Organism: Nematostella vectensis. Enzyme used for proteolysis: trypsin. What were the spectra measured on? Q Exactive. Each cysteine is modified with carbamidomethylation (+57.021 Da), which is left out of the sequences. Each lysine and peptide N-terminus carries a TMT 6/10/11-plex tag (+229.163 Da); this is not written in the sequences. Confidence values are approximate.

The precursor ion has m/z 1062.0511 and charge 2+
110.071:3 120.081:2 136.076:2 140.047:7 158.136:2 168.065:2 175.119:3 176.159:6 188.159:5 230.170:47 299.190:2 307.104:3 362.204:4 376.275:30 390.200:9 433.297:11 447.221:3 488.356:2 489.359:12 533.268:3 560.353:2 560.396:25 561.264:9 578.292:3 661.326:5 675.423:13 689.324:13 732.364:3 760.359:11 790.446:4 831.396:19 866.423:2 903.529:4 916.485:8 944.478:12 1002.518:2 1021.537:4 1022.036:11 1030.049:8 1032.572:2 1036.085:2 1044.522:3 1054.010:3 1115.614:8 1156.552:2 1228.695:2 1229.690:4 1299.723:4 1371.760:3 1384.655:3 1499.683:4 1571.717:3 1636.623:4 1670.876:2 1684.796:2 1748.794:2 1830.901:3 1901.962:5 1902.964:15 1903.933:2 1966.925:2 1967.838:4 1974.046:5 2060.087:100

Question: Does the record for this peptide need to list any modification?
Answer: Yes, as follows: oxidation on M8.

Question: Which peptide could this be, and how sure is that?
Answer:
1. CGNQAAIM[Oxidation]ELDDALK, probability 99%

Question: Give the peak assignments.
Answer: 230.170 tag ion, 376.275 y1, 560.396 y3, 831.396 b6, 689.324 b4, 675.423 y4, 489.359 y2, 944.478 b7, 760.359 b5, 390.200 b1, 561.264 b3, 1115.614 y8-CH4SO, 916.485 a7, 1030.049 precursor-CH4SO(2+), 661.326 a4, 790.446 y5, 903.529 y6, 362.204 a1, 732.364 a5, 533.268 a3, 447.221 b2, 1156.552 b9-CH4SO, 1032.572 y7, 1228.695 y9-CH4SO

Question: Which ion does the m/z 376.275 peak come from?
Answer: The peak at m/z 376.275 is y1: the last residue (K), charge 1+.

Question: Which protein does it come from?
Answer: Serine/threonine-protein phosphatase (NEMVEDRAFT_v1g195622, A7T2Q5), residues 270 to 284.